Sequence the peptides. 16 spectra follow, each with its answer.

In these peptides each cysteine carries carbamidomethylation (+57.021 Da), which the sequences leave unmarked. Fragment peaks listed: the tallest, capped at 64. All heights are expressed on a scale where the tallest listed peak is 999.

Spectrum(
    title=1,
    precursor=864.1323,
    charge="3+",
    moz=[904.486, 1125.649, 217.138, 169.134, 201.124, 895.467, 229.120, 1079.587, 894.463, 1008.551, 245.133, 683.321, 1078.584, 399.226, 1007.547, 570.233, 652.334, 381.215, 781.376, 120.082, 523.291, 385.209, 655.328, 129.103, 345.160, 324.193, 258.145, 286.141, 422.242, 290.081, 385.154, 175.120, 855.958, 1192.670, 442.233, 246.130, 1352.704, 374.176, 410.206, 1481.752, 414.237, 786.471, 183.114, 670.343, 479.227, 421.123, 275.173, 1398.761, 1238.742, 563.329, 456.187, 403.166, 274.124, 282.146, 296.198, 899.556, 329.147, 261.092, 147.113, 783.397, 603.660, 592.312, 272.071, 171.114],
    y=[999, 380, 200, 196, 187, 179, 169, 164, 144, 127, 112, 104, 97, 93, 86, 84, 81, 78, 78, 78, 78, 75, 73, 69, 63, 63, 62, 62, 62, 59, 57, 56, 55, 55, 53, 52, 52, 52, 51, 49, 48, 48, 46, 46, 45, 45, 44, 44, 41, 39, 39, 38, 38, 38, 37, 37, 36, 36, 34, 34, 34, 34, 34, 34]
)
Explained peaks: 175.120 -> y1+ +R; 786.471 -> y6+; 899.556 -> y7+ +I; 1125.649 -> y9+ +PE; 563.329 -> y9++; 1238.742 -> y10+ +I; 1398.761 -> y11+ +C; 855.958 -> y14++ +PSQ; 904.486 -> y15++ +P; 229.120 -> b2+ +EV; 399.226 -> b4+ +IG; 670.343 -> b7+ +VDG; 324.193 -> b3-H2O+; 381.215 -> b4-H2O+; 652.334 -> b7-H2O+; 201.124 -> a2+; 171.114 -> IG internal; 246.130 -> CI-CO internal; 274.124 -> CI internal; 282.146 -> PPS internal; 286.141 -> DGI internal; 329.147 -> GVDG internal; 385.209 -> IGVD internal; 410.206 -> PPSQ internal; 683.321 -> PPSQCI internal; 120.082 -> F immonium
Interpretation: EVIGVDGIPPSQCIPEITHFILR (confidence 0.99)
PTMs: only the fixed ones | Monoisotopic mass: 2589.3625 Da | Cleavages seen: 11 of 22 | Measured neutral mass: 2589.375 Da

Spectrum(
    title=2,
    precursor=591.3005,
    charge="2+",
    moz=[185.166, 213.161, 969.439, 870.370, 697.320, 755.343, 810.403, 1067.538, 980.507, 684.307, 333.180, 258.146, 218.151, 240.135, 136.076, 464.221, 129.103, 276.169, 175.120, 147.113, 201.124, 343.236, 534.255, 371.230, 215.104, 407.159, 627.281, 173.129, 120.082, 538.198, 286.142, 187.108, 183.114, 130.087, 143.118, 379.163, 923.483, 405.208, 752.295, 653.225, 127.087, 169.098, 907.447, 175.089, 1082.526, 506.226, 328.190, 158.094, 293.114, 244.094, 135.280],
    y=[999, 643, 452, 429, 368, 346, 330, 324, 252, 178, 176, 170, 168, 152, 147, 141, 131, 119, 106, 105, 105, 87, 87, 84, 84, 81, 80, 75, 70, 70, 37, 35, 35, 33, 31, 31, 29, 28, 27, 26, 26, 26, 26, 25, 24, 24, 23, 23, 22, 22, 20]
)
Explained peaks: 147.113 -> y1+ +K; 218.151 -> y2+ +A; 333.180 -> y3+ +D; 464.221 -> y4+ +M; 627.281 -> y5+ +Y; 684.307 -> y6+ +G; 755.343 -> y7+ +A; 870.370 -> y8+ +D; 969.439 -> y9+ +V; 1082.526 -> y10+ +L; 213.161 -> b2+ +VL; 129.103 -> y1-H2O+; 130.087 -> y1-NH3+; 201.124 -> y2-NH3+; 185.166 -> a2+; 187.108 -> VD-CO internal; 215.104 -> VD internal; 244.094 -> DAG internal; 286.142 -> VDA internal; 328.190 -> LVD internal; 407.159 -> DAGY internal; 136.076 -> Y immonium
Interpretation: VLVDAGYMDAK (confidence 0.99)
PTMs: none | Monoisotopic mass: 1180.5798 Da | Cleavages seen: 10 of 10 | Measured neutral mass: 1180.586 Da

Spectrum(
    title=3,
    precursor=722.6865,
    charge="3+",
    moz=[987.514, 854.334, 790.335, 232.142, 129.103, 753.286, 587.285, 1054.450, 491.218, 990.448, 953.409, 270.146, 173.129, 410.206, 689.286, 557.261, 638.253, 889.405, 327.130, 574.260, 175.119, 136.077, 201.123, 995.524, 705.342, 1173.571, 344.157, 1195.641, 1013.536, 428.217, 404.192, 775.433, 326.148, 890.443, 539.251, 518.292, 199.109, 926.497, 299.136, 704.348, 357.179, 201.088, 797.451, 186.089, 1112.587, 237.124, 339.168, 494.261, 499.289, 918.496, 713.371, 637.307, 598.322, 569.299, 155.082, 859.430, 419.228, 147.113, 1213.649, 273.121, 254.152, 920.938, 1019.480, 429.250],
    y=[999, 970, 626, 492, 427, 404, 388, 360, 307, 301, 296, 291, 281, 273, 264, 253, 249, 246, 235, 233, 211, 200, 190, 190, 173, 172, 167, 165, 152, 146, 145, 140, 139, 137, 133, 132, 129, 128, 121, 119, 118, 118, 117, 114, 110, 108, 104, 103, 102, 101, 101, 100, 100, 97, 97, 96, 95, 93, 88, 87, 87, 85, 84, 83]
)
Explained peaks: 175.119 -> y1+ +R; 232.142 -> y2+ +G; 404.192 -> y4+ +GD; 491.218 -> y5+ +S; 638.253 -> y6+ +M[+15.9949]; 753.286 -> y7+ +D; 854.334 -> y8+ +T; 953.409 -> y9+ +V; 1054.450 -> y10+ +T; 499.289 -> b4+; 797.451 -> b7+ +LNA; 926.497 -> b8+ +E; 1013.536 -> b9+ +S; 1112.587 -> b10+ +V; 1213.649 -> b11+ +T; 574.260 -> y6-CH4SO+; 689.286 -> y7-CH4SO+; 790.335 -> y8-CH4SO+; 990.448 -> y10-CH4SO+; 889.405 -> y17-H2O++; 995.524 -> b9-H2O+; 1195.641 -> b11-H2O+; 598.322 -> b11-H2O++; 428.217 -> LNAE internal
Interpretation: IKEQLNAESVTVTDM[+15.9949]SGDGR (confidence 0.98)
PTMs: oxidation on M15 | Monoisotopic mass: 2165.0270 Da | Cleavages seen: 13 of 19 | Measured neutral mass: 2165.038 Da

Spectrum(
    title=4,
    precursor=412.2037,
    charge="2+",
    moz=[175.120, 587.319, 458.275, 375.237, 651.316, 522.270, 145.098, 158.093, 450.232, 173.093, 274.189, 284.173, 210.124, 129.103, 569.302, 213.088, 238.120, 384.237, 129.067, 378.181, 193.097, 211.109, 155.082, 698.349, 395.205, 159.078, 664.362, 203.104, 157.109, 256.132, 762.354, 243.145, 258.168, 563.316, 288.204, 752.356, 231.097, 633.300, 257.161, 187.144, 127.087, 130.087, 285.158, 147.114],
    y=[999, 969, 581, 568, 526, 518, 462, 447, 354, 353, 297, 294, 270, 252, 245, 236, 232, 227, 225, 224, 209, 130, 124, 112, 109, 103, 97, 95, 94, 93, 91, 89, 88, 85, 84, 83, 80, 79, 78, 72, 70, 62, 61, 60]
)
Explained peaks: 175.120 -> y1+ +R; 288.204 -> y2+ +I; 375.237 -> y3+ +S; 522.270 -> y4+ +M[+15.9949]; 651.316 -> y5+ +E; 173.093 -> b2+ +AT; 157.109 -> y1-H2O+; 158.093 -> y1-NH3+; 458.275 -> y4-CH4SO+; 587.319 -> y5-CH4SO+; 633.300 -> y5-H2O+; 155.082 -> b2-H2O+; 145.098 -> a2+; 203.104 -> TE-CO internal; 213.088 -> TE-H2O internal; 231.097 -> TE internal
Interpretation: ATEM[+15.9949]SIR (confidence 0.99)
PTMs: oxidation on M4 | Monoisotopic mass: 822.3906 Da | Cleavages seen: 5 of 6 | Measured neutral mass: 822.393 Da

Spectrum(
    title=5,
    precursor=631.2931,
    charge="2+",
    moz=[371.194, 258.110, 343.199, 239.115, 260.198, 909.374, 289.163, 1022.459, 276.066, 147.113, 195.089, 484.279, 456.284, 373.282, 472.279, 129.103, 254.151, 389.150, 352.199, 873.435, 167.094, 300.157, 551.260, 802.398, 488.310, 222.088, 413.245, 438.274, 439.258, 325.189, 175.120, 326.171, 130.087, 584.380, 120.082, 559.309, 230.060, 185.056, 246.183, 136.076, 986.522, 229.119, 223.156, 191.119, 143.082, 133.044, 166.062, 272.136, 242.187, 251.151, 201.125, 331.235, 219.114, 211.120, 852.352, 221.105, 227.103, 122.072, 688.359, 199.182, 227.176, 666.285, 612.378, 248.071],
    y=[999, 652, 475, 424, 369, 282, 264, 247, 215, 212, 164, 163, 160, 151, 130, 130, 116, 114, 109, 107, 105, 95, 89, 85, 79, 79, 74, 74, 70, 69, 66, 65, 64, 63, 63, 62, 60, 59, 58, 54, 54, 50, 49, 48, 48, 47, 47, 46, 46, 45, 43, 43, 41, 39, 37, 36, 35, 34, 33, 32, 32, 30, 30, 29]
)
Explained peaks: 147.113 -> y1+ +K; 246.183 -> y2+ +V; 472.279 -> y4+ +PE; 559.309 -> y5+ +S; 688.359 -> y6+ +E; 802.398 -> y7+ +N; 873.435 -> y8+ +A; 986.522 -> y9+ +L; 276.066 -> b2+ +CD; 389.150 -> b3+ +L; 129.103 -> y1-H2O+; 130.087 -> y1-NH3+; 133.044 -> a1+; 248.071 -> a2+
Interpretation: CDLANESPEVK (confidence 0.99)
PTMs: only the fixed ones | Monoisotopic mass: 1260.5656 Da | Cleavages seen: 8 of 10 | Measured neutral mass: 1260.572 Da

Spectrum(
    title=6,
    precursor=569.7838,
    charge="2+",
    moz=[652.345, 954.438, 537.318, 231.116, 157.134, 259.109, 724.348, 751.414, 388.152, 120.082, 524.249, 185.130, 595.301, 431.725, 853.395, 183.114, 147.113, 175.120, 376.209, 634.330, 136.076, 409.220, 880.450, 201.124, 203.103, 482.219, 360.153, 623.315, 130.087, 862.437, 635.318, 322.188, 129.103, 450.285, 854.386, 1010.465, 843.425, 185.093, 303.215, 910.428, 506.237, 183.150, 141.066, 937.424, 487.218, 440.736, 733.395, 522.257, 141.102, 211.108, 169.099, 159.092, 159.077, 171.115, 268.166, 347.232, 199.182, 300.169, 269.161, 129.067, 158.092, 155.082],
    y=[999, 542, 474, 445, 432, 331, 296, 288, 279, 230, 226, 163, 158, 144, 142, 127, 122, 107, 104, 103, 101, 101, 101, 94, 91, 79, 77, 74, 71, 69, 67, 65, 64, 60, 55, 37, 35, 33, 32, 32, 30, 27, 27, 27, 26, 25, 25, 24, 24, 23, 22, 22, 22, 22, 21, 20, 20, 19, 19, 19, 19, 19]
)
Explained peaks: 147.113 -> y1+ +K; 303.215 -> y2+ +R; 450.285 -> y3+ +F; 537.318 -> y4+ +S; 269.161 -> y4++; 652.345 -> y5+ +D; 751.414 -> y6+ +V; 376.209 -> y6++; 880.450 -> y7+ +E; 440.736 -> y7++; 259.109 -> b2+ +[-17.0265]-QF; 388.152 -> b3+ +E; 487.218 -> b4+ +V; 129.103 -> y1-H2O+; 130.087 -> y1-NH3+; 634.330 -> y5-H2O+; 635.318 -> y5-NH3+; 733.395 -> y6-H2O+; 862.437 -> y7-H2O+; 431.725 -> y7-H2O++; 231.116 -> a2+; 360.153 -> a3+; 506.237 -> DSFR internal; 120.082 -> F immonium
Interpretation: [-17.0265]-QFEVDSFRK (confidence 0.99)
PTMs: cyclisation to pyroglutamate on the N-terminus | Monoisotopic mass: 1137.5455 Da | Cleavages seen: 7 of 8 | Measured neutral mass: 1137.553 Da

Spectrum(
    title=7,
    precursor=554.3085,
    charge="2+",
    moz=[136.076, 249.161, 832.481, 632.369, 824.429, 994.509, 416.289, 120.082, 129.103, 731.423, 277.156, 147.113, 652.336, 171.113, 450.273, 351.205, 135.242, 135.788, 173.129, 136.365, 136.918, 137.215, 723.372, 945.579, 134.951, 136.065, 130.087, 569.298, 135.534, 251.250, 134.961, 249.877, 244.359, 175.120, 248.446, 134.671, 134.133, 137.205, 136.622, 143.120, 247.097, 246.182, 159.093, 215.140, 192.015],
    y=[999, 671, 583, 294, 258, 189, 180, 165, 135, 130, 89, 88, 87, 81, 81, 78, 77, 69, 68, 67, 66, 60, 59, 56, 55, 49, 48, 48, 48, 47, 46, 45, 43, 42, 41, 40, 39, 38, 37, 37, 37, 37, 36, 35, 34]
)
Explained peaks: 147.113 -> y1+ +K; 351.205 -> y3+ +GF; 450.273 -> y4+ +V; 652.336 -> y6+ +SD; 723.372 -> y7+ +A; 824.429 -> y8+ +T; 994.509 -> y10+ +GI; 171.113 -> b2+ +IG; 129.103 -> y1-H2O+; 130.087 -> y1-NH3+; 277.156 -> y2-NH3+; 143.120 -> a2+; 120.082 -> F immonium
Interpretation: IGITASDVGFK (confidence 0.99)
PTMs: none | Monoisotopic mass: 1106.5972 Da | Cleavages seen: 8 of 10 | Measured neutral mass: 1106.602 Da

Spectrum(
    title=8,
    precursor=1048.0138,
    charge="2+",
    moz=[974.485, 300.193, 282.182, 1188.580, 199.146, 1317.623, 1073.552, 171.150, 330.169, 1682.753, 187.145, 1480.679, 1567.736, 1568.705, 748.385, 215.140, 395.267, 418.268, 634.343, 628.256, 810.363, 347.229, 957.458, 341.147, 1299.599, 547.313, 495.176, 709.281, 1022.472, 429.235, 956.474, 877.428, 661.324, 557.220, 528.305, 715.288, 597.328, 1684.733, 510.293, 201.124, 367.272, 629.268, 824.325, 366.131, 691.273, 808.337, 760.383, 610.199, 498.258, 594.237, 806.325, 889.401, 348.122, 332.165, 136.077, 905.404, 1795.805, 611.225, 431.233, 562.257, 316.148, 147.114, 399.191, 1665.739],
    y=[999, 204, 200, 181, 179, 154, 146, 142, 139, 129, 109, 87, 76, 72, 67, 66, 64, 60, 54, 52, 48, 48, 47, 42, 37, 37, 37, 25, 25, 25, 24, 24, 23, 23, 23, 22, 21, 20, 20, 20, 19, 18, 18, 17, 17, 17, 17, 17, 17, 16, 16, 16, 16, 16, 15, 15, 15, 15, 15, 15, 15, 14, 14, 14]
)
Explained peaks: 147.114 -> y1+ +K; 347.229 -> y3+ +SL; 418.268 -> y4+ +A; 547.313 -> y5+ +E; 634.343 -> y6+ +S; 748.385 -> y7+ +N; 877.428 -> y8+ +E; 974.485 -> y9+ +P; 1073.552 -> y10+ +V; 1188.580 -> y11+ +D; 1317.623 -> y12+ +E; 1480.679 -> y13+ +Y; 1567.736 -> y14+ +S; 1682.753 -> y15+ +D; 199.146 -> b2+ +VV; 300.193 -> b3+ +T; 528.305 -> b5+ +ID; 1022.472 -> b9+; 956.474 -> y9-H2O+; 957.458 -> y9-NH3+; 1299.599 -> y12-H2O+; 1665.739 -> y15-NH3+; 889.401 -> y16-H2O++; 282.182 -> b3-H2O+; 395.267 -> b4-H2O+; 510.293 -> b5-H2O+; 597.328 -> b6-H2O+; 760.383 -> b7-H2O+; 171.150 -> a2+; 187.145 -> TI-CO internal; 201.124 -> VT internal; 215.140 -> TI internal; 330.169 -> TID internal; 341.147 -> PEN internal; 348.122 -> DSY-H2O internal; 366.131 -> DSY internal; 429.235 -> VTID internal; 495.176 -> DSYE internal; 557.220 -> PENSE internal; 628.256 -> PENSEA internal; 136.077 -> Y immonium
Interpretation: VVTIDSYEDVPENSEASLK (confidence 0.99)
PTMs: none | Monoisotopic mass: 2094.0005 Da | Cleavages seen: 16 of 18 | Measured neutral mass: 2094.013 Da

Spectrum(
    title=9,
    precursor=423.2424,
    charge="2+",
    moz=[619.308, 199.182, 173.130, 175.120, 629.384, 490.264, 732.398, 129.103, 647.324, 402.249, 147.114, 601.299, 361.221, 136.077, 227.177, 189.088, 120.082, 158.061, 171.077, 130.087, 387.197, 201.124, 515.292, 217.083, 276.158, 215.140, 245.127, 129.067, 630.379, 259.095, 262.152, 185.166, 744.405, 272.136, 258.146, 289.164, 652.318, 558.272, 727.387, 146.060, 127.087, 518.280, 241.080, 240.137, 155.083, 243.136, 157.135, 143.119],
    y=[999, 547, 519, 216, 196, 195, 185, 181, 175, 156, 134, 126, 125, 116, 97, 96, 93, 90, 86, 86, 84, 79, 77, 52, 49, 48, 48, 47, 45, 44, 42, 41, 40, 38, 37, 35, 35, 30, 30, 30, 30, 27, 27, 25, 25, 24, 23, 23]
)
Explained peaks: 175.120 -> y1+ +R; 262.152 -> y2+ +S; 361.221 -> y3+ +V; 490.264 -> y4+ +E; 619.308 -> y5+ +E; 732.398 -> y6+ +I; 227.177 -> b2+ +LI; 245.127 -> y2-NH3+; 601.299 -> y5-H2O+; 199.182 -> a2+; 215.140 -> IE-CO internal; 243.136 -> IE internal; 259.095 -> EE internal
Interpretation: LIEEVSR (confidence 0.99)
PTMs: none | Monoisotopic mass: 844.4654 Da | Cleavages seen: 6 of 6 | Measured neutral mass: 844.470 Da

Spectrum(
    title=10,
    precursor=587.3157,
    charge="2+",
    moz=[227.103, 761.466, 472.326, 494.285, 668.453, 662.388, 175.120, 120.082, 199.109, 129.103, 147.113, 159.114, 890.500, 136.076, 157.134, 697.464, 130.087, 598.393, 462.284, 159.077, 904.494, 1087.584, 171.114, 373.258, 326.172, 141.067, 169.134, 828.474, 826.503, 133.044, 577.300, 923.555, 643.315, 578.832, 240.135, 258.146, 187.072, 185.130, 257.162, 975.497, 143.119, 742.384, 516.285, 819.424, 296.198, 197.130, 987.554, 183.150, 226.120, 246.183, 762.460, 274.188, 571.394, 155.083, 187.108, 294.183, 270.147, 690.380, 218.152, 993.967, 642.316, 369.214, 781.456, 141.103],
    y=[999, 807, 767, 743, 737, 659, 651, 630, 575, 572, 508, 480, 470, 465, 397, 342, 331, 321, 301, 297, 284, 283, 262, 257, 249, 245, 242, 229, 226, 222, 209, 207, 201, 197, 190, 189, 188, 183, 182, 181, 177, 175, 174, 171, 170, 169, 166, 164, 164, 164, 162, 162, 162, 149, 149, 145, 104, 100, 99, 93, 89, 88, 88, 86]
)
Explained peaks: 147.113 -> y1+ +K; 246.183 -> y2+ +V; 662.388 -> y6+; 761.466 -> y7+ +V; 890.500 -> y8+ +E; 987.554 -> y9+ +P; 494.285 -> y9++; 187.072 -> b2+ +GE; 129.103 -> y1-H2O+; 130.087 -> y1-NH3+; 598.393 -> y6-CH4SO+; 697.464 -> y7-CH4SO+; 826.503 -> y8-CH4SO+; 923.555 -> y9-CH4SO+; 462.284 -> y9-CH4SO++; 159.077 -> a2+; 326.172 -> PEV internal; 643.315 -> PEVGM[+15.9949]L internal
Interpretation: GEPEVGM[+15.9949]LVVK (confidence 0.99)
PTMs: oxidation on M7 | Monoisotopic mass: 1172.6111 Da | Cleavages seen: 6 of 10 | Measured neutral mass: 1172.617 Da

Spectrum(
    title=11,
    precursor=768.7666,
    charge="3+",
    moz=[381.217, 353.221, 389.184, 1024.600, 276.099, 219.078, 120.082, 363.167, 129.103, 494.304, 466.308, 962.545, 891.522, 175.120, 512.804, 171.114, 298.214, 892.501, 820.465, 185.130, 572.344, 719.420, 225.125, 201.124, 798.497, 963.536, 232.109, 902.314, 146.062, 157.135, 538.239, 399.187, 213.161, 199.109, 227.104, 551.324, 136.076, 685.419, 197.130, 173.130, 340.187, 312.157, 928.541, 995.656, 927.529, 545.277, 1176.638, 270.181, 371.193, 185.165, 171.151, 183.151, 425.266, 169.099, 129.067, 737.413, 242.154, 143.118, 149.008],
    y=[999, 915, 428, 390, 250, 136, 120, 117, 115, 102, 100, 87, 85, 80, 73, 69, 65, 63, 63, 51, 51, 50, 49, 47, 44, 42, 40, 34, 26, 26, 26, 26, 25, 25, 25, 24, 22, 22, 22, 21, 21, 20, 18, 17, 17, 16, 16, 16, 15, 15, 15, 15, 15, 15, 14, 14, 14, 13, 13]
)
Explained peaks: 175.120 -> y1+ +R; 572.344 -> y5+; 719.420 -> y6+ +F; 820.465 -> y7+ +T; 891.522 -> y8+ +A; 962.545 -> y9+ +A; 1176.638 -> y11+ +DV; 185.130 -> b2+ +AL; 298.214 -> b3+ +L; 157.135 -> a2+; 120.082 -> F immonium
Interpretation: ALLIGGGIANFTDVAATFNGIIR (confidence 0.90)
PTMs: none | Monoisotopic mass: 2303.2638 Da | Cleavages seen: 9 of 22 | Measured neutral mass: 2303.278 Da

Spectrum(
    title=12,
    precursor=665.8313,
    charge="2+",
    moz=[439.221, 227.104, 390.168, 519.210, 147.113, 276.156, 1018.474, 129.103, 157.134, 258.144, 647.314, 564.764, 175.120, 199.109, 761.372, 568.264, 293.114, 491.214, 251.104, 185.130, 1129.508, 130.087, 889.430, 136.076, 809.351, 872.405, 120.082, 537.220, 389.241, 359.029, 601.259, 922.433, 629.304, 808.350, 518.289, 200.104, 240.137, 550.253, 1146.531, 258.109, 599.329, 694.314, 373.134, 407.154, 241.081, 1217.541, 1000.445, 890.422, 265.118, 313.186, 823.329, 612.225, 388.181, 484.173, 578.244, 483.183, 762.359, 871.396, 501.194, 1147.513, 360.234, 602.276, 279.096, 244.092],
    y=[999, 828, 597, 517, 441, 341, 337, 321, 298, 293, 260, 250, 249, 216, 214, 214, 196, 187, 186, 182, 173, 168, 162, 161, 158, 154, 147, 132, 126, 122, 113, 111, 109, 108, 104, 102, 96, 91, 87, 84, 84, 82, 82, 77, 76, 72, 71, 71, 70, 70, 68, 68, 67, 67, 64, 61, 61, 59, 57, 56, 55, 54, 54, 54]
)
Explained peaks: 147.113 -> y1+ +K; 276.156 -> y2+ +E; 389.241 -> y3+ +I; 518.289 -> y4+ +E; 761.372 -> y6+ +NE; 889.430 -> y7+ +Q; 1018.474 -> y8+ +E; 1146.531 -> y9+ +Q; 185.130 -> b2+ +LA; 313.186 -> b3+ +Q; 129.103 -> y1-H2O+; 130.087 -> y1-NH3+; 258.144 -> y2-H2O+; 872.405 -> y7-NH3+; 1129.508 -> y9-NH3+; 564.764 -> y9-H2O++; 157.134 -> a2+; 373.134 -> NEE internal; 501.194 -> EQNE internal
Interpretation: LAQEQNEEIEK (confidence 0.99)
PTMs: none | Monoisotopic mass: 1329.6412 Da | Cleavages seen: 8 of 10 | Measured neutral mass: 1329.648 Da

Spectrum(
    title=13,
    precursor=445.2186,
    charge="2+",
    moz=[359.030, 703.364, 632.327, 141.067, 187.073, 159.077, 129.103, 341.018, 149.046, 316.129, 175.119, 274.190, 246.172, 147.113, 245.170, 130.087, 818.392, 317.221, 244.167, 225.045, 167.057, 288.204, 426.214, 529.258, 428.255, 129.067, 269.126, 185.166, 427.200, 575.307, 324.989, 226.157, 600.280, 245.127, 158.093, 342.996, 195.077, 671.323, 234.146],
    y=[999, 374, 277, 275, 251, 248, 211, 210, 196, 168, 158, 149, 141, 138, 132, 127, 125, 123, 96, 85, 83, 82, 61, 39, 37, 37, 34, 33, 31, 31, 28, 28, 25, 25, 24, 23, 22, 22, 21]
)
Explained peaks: 147.113 -> y1+ +K; 317.221 -> y3+ +GL; 575.307 -> y5+ +EE; 632.327 -> y6+ +G; 703.364 -> y7+ +A; 818.392 -> y8+ +D; 187.073 -> b2+ +AD; 129.103 -> y1-H2O+; 130.087 -> y1-NH3+; 428.255 -> y4-H2O+; 159.077 -> a2+
Interpretation: ADAGEEGLK (confidence 0.99)
PTMs: none | Monoisotopic mass: 888.4189 Da | Cleavages seen: 6 of 8 | Measured neutral mass: 888.423 Da

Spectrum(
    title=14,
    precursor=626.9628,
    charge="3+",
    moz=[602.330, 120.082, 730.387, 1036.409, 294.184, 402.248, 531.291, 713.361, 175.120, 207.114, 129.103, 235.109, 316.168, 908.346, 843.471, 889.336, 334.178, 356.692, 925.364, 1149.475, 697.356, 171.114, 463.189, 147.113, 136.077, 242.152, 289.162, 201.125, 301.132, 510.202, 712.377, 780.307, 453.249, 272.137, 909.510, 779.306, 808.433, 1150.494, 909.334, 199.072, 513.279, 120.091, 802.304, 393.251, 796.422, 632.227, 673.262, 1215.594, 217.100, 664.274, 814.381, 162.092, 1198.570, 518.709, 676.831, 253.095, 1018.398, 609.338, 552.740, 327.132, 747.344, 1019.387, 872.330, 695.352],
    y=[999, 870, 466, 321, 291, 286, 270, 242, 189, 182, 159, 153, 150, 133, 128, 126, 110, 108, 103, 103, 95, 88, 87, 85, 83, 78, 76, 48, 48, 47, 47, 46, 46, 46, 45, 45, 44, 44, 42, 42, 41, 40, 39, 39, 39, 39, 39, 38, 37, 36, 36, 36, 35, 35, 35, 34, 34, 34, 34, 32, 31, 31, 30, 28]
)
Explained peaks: 175.120 -> y1+ +R; 289.162 -> y2+ +N; 402.248 -> y3+ +L; 531.291 -> y4+ +E; 602.330 -> y5+ +A; 730.387 -> y6+ +Q; 843.471 -> y7+ +L; 1215.594 -> y10+ +DEQ; 676.831 -> y11++ +H; 235.109 -> b2+ +FS; 664.274 -> b5+ +EYH; 779.306 -> b6+ +D; 908.346 -> b7+ +E; 1036.409 -> b8+ +Q; 518.709 -> b8++; 1149.475 -> b9+ +L; 272.137 -> y2-NH3+; 513.279 -> y4-H2O+; 712.377 -> y6-H2O+; 713.361 -> y6-NH3+; 356.692 -> y6-H2O++; 1198.570 -> y10-NH3+; 814.381 -> y13-NH3++; 217.100 -> b2-H2O+; 1018.398 -> b8-H2O+; 1019.387 -> b8-NH3+; 207.114 -> a2+; 242.152 -> QL internal; 253.095 -> HD internal; 301.132 -> YH internal; 120.082 -> F immonium; 136.077 -> Y immonium
Interpretation: FSEYHDEQLQAELNR (confidence 0.99)
PTMs: none | Monoisotopic mass: 1877.8544 Da | Cleavages seen: 12 of 14 | Measured neutral mass: 1877.867 Da

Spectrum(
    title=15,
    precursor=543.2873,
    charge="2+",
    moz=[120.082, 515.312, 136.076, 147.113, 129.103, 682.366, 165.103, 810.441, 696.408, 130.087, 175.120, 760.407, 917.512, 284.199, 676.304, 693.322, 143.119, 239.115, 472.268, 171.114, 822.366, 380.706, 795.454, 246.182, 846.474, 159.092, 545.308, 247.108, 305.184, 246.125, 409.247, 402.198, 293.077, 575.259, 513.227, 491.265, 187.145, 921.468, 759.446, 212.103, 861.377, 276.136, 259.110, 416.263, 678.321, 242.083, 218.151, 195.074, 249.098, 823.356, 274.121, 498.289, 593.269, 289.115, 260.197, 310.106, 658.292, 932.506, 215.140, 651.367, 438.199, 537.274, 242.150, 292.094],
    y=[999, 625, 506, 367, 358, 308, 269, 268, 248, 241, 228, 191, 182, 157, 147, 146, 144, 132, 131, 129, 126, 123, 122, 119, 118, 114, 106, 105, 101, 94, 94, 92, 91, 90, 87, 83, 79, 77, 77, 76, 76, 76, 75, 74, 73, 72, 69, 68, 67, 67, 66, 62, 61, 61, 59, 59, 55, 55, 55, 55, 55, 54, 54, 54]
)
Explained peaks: 147.113 -> y1+ +K; 246.182 -> y2+ +V; 409.247 -> y3+ +Y; 810.441 -> y7+; 276.136 -> b2+ +FQ; 129.103 -> y1-H2O+; 130.087 -> y1-NH3+; 921.468 -> y8-NH3+; 259.110 -> b2-NH3+; 289.115 -> SSN internal; 402.198 -> SSNL internal; 120.082 -> F immonium; 136.076 -> Y immonium
Interpretation: FQSSNLYVK (confidence 0.95)
PTMs: none | Monoisotopic mass: 1084.5553 Da | Cleavages seen: 4 of 8 | Measured neutral mass: 1084.560 Da

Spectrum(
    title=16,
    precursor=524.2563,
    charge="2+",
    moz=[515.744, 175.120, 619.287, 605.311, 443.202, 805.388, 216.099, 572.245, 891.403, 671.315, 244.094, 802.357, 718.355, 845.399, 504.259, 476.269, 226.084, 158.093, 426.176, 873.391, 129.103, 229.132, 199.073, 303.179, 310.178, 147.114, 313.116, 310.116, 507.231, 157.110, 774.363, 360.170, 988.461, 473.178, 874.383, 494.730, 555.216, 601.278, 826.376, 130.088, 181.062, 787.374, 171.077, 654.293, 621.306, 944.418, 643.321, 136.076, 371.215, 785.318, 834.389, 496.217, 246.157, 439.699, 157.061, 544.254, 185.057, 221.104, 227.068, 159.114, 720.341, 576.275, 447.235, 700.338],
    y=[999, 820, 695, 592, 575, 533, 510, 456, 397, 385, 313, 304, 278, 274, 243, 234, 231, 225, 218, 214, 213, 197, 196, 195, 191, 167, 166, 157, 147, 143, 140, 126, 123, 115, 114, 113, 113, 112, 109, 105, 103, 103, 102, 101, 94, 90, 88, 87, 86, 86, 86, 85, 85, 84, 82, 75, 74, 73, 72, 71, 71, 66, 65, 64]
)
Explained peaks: 175.120 -> y1+ +R; 246.157 -> y2+ +A; 476.269 -> y4+ +VM; 605.311 -> y5+ +E; 720.341 -> y6+ +D; 834.389 -> y7+ +N; 891.403 -> y8+ +G; 443.202 -> b4+; 572.245 -> b5+ +E; 671.315 -> b6+ +V; 802.357 -> b7+ +M; 873.391 -> b8+ +A; 157.110 -> y1-H2O+; 158.093 -> y1-NH3+; 229.132 -> y2-NH3+; 360.170 -> y3-NH3+; 874.383 -> y8-NH3+; 426.176 -> b4-NH3+; 555.216 -> b5-NH3+; 654.293 -> b6-NH3+; 544.254 -> a5+; 643.321 -> a6+; 774.363 -> a7+; 845.399 -> a8+; 515.744 -> prec-NH3++
Interpretation: RGNDEVMAR (confidence 0.99)
PTMs: none | Monoisotopic mass: 1046.4927 Da | Cleavages seen: 8 of 8 | Measured neutral mass: 1046.498 Da

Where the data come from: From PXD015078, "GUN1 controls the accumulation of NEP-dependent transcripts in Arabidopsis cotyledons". Source organism: Arabidopsis thaliana. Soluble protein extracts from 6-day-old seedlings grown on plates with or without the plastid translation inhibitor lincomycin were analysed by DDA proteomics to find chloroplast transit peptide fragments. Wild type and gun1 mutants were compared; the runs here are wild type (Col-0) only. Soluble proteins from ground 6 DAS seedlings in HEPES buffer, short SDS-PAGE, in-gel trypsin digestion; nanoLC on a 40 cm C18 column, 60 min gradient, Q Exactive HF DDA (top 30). Digestion of the proteins employed trypsin.